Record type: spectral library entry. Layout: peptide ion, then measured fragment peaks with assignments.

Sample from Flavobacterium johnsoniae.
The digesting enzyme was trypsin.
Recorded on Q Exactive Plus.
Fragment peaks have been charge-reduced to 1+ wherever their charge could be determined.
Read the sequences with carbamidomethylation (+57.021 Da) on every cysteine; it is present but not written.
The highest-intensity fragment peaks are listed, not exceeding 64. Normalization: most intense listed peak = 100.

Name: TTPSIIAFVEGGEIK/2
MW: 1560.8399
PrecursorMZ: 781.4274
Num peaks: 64
110.071 4
112.075 2
120.081 3 imm(F)
128.107 3
129.102 4 y1-H2O
130.086 15 y1-NH3
136.075 9
147.113 9 y1
157.097 12
159.091 2
167.081 12
175.107 14 a2
185.092 28 b2-H2O
187.071 2 EG internal
187.144 3
199.180 4
201.087 3
203.103 14 b2
252.170 3
260.197 9 y2
270.180 6
279.097 12
280.165 38 PSI-H2O internal
298.176 38 PSI internal
350.135 5
369.175 3 b4-H2O
369.216 2
371.227 2 y3-H2O
373.136 2 EGGE internal
373.281 4
383.264 14
387.191 2 b4
411.260 11 PSII internal
446.256 4 y4
454.303 3
464.292 2
472.207 2
482.297 4 PSIIA internal
503.282 18 y5
600.403 2
611.361 2
617.808 2
629.366 3 PSIIAF internal
632.324 18 y6
690.312 2
713.490 3
728.432 2
731.390 24 y7
803.391 7
817.262 2
878.461 59 y8
883.604 3
913.497 8
949.497 100 y9
970.619 2
977.492 6
1027.596 3
1062.580 79 y10
1084.666 10
1101.564 2
1175.666 19 y11
1213.719 4
1262.694 21 y12
1359.751 52 y13
Confidence in the match: almost certain

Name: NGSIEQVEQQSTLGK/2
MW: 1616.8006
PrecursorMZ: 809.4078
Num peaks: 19
130.968 22
140.065 23
159.537 19
172.071 44 b2
204.133 36 y2
241.093 100 b3-H2O
247.923 26
259.103 76 b3
262.353 23
368.921 21
418.264 28 y4
533.424 24
591.588 23
616.336 37
813.363 26
890.458 52 y8
989.525 76 y9
1246.621 57 y11
1599.118 34
Confidence in the match: almost certain